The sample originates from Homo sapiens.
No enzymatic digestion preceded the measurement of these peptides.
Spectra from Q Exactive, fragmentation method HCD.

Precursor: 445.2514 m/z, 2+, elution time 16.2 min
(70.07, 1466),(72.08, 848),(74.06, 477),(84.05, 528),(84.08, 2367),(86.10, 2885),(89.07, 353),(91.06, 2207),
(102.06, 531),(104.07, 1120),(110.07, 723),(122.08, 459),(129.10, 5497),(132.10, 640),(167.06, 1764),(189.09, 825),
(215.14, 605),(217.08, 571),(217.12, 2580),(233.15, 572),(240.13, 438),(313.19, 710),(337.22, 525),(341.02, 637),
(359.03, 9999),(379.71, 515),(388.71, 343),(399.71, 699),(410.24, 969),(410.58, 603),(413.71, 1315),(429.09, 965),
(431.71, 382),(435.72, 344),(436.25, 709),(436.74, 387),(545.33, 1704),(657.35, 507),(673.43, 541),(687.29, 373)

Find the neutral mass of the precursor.
888.488 Da, the result of (m/z minus 1.00728) times 2.

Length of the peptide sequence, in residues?
Length: 8 residues.

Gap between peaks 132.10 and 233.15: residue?
With a residue mass of 101.05, threonine (T) matches the gap of 101.05.

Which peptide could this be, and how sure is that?
SEKPSKTL (prob. 98%)

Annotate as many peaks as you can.
70.07 (immonium P), 74.06 (immonium T), 84.05 (immonium E-H2O), 84.08 (immonium K-NH3), 86.10 (immonium L/I), 102.06 (immonium E), 132.10 (y1), 189.09 (a2), 215.14 (y2-H2O), 217.08 (b2), 233.15 (y2), 313.19 (KPS internal), 337.22 (y6 2+), 379.71 (b7 2+), 436.25 (parent-H2O 2+), 436.74 (parent-NH3 2+), 545.33 (y5), 657.35 (b6), 673.43 (y6)

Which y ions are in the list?
y1, y2, y5 and y6.

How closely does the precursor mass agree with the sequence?
From the calculated m/z, 445.2531, an error of -3.8 ppm follows.

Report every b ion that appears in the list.
b2, b6 and b7.

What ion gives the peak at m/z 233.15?
The m/z 233.15 peak is y2, meaning the last 2 residues (TL), charge 1+.